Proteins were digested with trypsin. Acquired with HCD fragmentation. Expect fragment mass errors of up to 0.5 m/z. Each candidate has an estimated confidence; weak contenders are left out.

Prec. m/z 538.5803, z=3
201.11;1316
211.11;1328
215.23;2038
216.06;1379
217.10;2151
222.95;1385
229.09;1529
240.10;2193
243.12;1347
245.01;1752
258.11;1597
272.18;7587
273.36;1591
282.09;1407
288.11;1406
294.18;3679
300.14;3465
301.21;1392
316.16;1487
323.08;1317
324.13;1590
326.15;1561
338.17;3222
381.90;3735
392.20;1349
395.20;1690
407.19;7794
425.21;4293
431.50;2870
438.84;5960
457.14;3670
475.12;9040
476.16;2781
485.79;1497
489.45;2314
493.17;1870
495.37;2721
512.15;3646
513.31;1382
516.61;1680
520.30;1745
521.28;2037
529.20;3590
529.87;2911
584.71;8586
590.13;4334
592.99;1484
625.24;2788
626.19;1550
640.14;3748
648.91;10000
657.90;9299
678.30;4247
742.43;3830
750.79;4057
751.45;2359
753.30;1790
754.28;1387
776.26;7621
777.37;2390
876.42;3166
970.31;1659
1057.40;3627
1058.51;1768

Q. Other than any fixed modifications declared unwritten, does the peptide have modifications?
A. No modification to report.

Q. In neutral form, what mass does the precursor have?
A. With 1.00728 as the proton mass, (m/z − 1.00728) × 3 = 1612.719 Da.

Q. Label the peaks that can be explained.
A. 272.18 (a2), 282.09 (b2-H2O), 300.14 (b2), 338.17 (y2), 438.84 (y10+++), 457.14 (y6++ or y3-H2O), 475.12 (y3), 476.16 (y3 isotope), 485.79 (y7++), 520.30 (y8-H2O++), 529.20 (y8++), 590.13 (y4), 657.90 (y10++), 750.79 (y11++), 776.26 (y5), 777.37 (y5 isotope), 970.31 (y7), 1057.40 (y8), 1058.51 (y8 isotope)

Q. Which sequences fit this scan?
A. LWEQSGHWDHYR - 0.99